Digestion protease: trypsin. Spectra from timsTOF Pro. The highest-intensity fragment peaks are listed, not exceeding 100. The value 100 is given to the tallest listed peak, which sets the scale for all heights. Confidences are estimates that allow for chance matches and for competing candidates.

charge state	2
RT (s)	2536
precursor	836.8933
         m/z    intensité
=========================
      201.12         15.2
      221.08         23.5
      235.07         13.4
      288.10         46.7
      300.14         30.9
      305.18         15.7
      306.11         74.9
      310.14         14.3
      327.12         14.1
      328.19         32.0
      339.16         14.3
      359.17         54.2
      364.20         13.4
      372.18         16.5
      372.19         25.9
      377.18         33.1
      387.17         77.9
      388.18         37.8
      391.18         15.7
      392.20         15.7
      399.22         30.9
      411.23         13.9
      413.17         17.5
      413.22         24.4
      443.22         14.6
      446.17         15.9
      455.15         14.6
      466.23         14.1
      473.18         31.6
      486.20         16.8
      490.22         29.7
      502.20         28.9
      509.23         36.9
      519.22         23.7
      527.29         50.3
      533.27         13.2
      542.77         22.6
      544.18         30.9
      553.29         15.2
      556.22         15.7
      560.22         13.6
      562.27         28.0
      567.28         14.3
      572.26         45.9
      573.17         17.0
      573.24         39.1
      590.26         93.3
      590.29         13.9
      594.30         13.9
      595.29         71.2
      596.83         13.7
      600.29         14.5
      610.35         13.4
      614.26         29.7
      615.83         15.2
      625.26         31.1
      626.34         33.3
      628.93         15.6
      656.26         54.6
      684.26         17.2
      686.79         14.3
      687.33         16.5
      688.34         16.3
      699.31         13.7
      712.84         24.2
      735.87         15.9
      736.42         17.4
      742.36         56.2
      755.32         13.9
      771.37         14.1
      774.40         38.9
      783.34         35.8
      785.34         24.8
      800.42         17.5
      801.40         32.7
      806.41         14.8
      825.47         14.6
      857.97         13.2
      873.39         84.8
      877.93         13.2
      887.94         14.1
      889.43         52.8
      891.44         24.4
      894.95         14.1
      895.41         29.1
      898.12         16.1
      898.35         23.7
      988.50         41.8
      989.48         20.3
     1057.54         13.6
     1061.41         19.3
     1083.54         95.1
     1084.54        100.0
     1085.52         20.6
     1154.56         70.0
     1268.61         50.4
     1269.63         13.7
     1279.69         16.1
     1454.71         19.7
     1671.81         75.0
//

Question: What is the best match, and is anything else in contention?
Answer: AM(ox)SVNAPIMFFASDR (0.99)

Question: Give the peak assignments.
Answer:
377.18  y3
595.29  y5
742.36  y6
873.39  y7
1083.54  y9
1154.56  y10
1268.61  y11
1454.71  y13
306.11  b3
519.22  b5
590.26  b6
687.33  b7
359.17  y3-H2O
533.27  y9-H2O(2+)
288.10  b3-H2O
387.17  b4-H2O
502.20  b5-NH3
572.26  b6-H2O
573.24  b6-NH3
413.22  internal APIM
1084.54  y9 isotope
Apparently also in the isolation window: DLVAQVLPAMGEGGVIVDHTTTSAK (3+, m/z 837.10): y3 305.18, b3 328.19, b4 399.22, b5 527.29